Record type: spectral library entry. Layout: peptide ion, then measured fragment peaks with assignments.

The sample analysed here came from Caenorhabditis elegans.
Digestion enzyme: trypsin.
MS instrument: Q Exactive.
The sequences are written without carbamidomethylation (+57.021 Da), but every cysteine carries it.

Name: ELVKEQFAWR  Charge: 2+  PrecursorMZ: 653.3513
{120.081, 44%} = imm. F;{129.102, 100%};{159.092, 13%} = imm. W;{175.119, 38%} = y1;
{199.181, 81%};{215.139, 65%} = a2;{227.176, 70%};{243.134, 73%} = b2;
{286.140, 4%};{298.213, 32%};{305.453, 4%};{341.255, 4%} = LVK internal;
{361.198, 11%} = y2;{369.249, 4%};{403.244, 3%};{416.937, 4%};
{432.235, 15%} = y3;{474.237, 6%} = y7-NH3 2+;{482.754, 57%} = y7 2+;{493.218, 33%};
{532.288, 48%} = y8 2+;{579.301, 22%} = y4;{588.830, 5%} = y9 2+;{608.246, 21%};
{635.838, 6%};{644.348, 64%} = p-H2O 2+;{707.366, 38%} = y5;{757.877, 3%};
{790.413, 4%};{794.318, 15%};{818.394, 5%} = y6-H2O;{836.406, 82%} = y6;
{851.346, 35%};{938.375, 41%};{964.499, 60%} = y7;{976.523, 4%};
{1009.405, 30%};{1060.154, 4%};{1063.570, 24%} = y8;{1080.449, 53%}
Confidence: confident, 99%

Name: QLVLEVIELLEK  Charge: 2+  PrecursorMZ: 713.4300
{120.081, 76%};{129.102, 88%} = y1-H2O;{196.144, 30%};{197.129, 34%};
{214.154, 69%} = a2;{224.139, 100%} = b2-H2O;{242.149, 33%} = b2;{243.134, 36%} = LE internal;
{323.148, 34%};{413.263, 22%};{502.324, 29%} = y4;{560.839, 27%};
{566.445, 20%};{631.374, 26%};{650.288, 29%};{674.126, 24%};
{704.427, 78%} = p-H2O 2+;{843.517, 37%} = y7;{972.559, 99%} = y8;{999.981, 26%};
{1085.641, 41%} = y9;{1184.692, 44%}
Confidence: confident, 99%